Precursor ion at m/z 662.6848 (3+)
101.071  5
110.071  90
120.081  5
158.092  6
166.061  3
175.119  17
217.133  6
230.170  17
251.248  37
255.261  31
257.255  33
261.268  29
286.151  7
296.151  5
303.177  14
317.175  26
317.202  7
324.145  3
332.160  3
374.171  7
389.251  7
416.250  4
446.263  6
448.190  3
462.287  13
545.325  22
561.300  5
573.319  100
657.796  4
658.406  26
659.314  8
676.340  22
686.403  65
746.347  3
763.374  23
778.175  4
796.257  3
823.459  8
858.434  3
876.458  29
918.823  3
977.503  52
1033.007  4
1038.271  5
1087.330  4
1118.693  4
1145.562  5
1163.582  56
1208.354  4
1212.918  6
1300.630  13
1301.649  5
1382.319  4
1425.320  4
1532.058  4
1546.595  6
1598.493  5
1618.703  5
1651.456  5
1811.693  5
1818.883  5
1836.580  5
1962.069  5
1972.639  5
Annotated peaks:
immonium Q: 101.071
immonium H: 110.071
immonium F: 120.081
y(1)-NH3+: 158.092
y(1)+: 175.119
whole tag: 230.170
y(2)-NH3+: 286.151
internal HW-CO: 296.151
y(2)+: 303.177
b(1)+: 317.202
internal HW: 324.145
internal SPF: 332.160
internal PFE: 374.171
a(3)+: 545.325
b(3)+: 573.319
a(4)+: 658.406
y(5)-NH3+: 659.314
y(5)+: 676.340
b(4)+: 686.403
y(6)-NH3+: 746.347
y(6)+: 763.374
b(5)+: 823.459
y(7)+: 876.458
y(8)+: 977.503
y(9)-H2O+: 1145.562
y(9)+: 1163.582
y(10)+: 1300.630
Proposed sequence: (tmt)-SQQIHWTLSPFEQR, probability 0.99
Elemental formula: C87[13C]4H137N24[15N]O25
Calculated mass: 1985.0322 Da
Precursor mass error: +0.2 ppm
Intensity explained: 67%
From protein: Cytochrome b-c1 complex subunit 8 (MGAL_10B082329, A0A8B6EZJ9)
Location: 13-26
Precursor neutral mass: 1985.033 Da

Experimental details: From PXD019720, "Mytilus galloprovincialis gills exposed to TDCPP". Taxon: Mytilus galloprovincialis. Digestion of the proteins employed trypsin. The instrument used was LTQ Orbitrap Elite.